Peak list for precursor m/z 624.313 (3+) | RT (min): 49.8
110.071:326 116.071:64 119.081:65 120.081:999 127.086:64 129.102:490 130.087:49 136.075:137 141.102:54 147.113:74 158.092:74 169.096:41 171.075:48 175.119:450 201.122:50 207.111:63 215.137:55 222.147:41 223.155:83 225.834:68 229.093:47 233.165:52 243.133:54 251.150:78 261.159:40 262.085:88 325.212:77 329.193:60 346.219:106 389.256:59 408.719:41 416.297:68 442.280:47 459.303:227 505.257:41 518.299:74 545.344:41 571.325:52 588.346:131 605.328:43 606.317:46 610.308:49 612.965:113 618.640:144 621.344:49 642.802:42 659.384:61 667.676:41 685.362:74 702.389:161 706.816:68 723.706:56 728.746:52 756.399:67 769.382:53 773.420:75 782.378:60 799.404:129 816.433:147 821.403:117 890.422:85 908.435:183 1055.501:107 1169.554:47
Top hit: KFLESTDSFNNELK(+43.01)R
Probability correct: 0.90
Chemical formula: C81H127N23O28; Backbone bonds with an ion: 11 of 14; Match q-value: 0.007; From protein: SWI/SNF-related matrix-associated actin-dependent regulator of chromatin subfamily E member 1 (SMARCE1, Q969G3); Position in protein: 258-272; Protein's organism: Homo sapiens; Observed mass: 1869.917 Da
What each peak is: 120.081: immonium F, 158.092: y1-NH3, 175.119: y1, 215.137: internal-LE-CO, 229.093: internal-NN, 233.165: internal-FL-CO, 243.133: internal-LE, 261.159: internal-FL, 329.193: y2-NH3, 346.219: y2, 389.256: b3, 408.719: y6(2+), 442.280: y3-NH3, 459.303: y3, 518.299: b4, 571.325: y4-NH3, 588.346: y4, 605.328: b5, 618.640: p-NH3(3+), 685.362: y5-NH3, 702.389: y5, 706.816: b12(2+), 799.404: y6-NH3, 816.433: y6, 821.403: b7, 890.422: b8-H2O, 908.435: b8, 1055.501: b9, 1169.554: b10

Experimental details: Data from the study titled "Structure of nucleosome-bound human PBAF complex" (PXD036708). The sample was sourced from Homo sapiens. The sample: strain: Expi293F; material: purified recombinant PBAF complex bound to acetylated nucleosome; treatment: DSS cross-linking with ADP-BeF3. Digested with trypsin. MS/MS on Q Exactive, fragmentation by HCD.